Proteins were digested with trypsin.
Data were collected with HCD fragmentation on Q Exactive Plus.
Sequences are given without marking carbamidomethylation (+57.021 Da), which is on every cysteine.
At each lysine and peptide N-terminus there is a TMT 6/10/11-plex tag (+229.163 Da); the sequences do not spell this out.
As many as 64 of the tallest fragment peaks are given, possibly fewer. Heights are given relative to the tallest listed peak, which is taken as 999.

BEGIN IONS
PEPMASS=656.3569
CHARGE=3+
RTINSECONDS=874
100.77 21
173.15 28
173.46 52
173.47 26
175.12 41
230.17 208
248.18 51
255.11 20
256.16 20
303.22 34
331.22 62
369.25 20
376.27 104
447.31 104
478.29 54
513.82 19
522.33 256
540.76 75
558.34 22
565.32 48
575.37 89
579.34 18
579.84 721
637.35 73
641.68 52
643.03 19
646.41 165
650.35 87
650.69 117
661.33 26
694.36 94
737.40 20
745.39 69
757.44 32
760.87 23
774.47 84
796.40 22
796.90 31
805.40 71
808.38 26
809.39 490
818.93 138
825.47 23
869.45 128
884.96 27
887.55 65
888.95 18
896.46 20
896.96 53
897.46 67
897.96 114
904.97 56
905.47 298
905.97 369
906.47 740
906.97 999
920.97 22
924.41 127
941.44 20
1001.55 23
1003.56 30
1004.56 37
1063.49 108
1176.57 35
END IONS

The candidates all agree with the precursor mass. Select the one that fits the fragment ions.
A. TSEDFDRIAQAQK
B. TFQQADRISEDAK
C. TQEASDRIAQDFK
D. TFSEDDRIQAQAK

Which one? D, TFSEDDRIQAQAK. How many b and y ions does each candidate match? 12 for A, 8 for B, 4 for C and 21 for D.

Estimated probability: 99%
Fragment ions:
tag ion	230.17
a1	303.22
b1	331.22
y1	376.27
y2	447.31
b2	478.29
y7-NH3++	513.82
y7++	522.33
b7++	540.76
y3-NH3	558.34
b3	565.32
y3	575.37
y8++	579.84
y9++	637.35
y4	646.41
prec-H2O+++	650.35
prec-H2O+++ iso1	650.69
b9++	661.33
b4	694.36
y11++	745.39
y5-NH3	757.44
b11++	760.87
y5	774.47
b12++	796.40
b12++ iso1	796.90
b5	809.39
y12++	818.93
y6	887.55
b6	924.41
b7-NH3	1063.49
b8-NH3	1176.57